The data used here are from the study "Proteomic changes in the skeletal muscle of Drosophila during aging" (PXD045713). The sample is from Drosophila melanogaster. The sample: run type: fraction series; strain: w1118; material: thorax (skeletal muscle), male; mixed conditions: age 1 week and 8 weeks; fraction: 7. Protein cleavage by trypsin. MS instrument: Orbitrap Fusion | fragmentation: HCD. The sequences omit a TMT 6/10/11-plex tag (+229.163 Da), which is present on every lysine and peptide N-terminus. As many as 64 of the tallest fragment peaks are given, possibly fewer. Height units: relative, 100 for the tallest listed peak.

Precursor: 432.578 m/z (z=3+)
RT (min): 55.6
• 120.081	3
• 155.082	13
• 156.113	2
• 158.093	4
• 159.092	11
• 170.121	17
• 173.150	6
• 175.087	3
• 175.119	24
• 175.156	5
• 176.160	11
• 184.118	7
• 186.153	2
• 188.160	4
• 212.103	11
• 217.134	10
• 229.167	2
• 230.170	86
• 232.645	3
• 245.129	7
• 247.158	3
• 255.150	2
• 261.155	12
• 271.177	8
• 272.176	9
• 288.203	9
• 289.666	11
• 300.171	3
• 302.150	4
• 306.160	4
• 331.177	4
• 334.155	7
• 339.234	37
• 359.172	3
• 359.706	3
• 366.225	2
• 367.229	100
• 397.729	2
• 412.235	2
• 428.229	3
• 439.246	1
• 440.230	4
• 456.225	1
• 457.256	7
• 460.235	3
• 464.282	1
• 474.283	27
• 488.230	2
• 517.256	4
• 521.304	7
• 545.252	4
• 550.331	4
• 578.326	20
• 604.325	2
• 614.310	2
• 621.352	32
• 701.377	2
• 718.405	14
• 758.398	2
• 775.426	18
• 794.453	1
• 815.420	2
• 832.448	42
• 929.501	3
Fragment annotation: 175.119 [y1] | 288.203 [y2] | 474.283 [y3] | 621.352 [y4] | 718.405 [y5] | 359.706 [y5(2+)] | 775.426 [y6] | 832.448 [y7] | 929.501 [y8] | 367.229 [b1] | 184.118 [b1(2+)] | 464.282 [b2] | 232.645 [b2(2+)] | 521.304 [b3] | 261.155 [b3(2+)] | 578.326 [b4] | 289.666 [b4(2+)] | 158.093 [y1-NH3] | 271.177 [y2-NH3] | 457.256 [y3-NH3] | 604.325 [y4-NH3] | 701.377 [y5-NH3] | 758.398 [y6-NH3] | 815.420 [y7-NH3] | 339.234 [a1] | 550.331 [a4] | 155.082 [int PG] | 212.103 [int PGG] | 217.134 [int PF-CO] | 245.129 [int PF] | 272.176 [int WI-CO] | 300.171 [int WI] | 302.150 [int GPF] | 306.160 [int FW-CO] | 334.155 [int FW] | 359.172 [int GGPF] | 456.225 [int PGGPF] | 488.230 [int GPFW] | 120.081 [immonium F] | 159.092 [immonium W] | 230.170 [intact tag]
Peptide: HPGGPFWIR - 99%
Molecular formula: C60[13C]4H91N16[15N]O12 | Calculated mass: 1294.7138 Da | Bond coverage: 8 of 8 | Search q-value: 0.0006 | Protein: Cytochrome b5-related protein (Cyt-b5-r, P19967) | Protein positions: 59-67 | Species: Drosophila melanogaster | Order taken from the database: none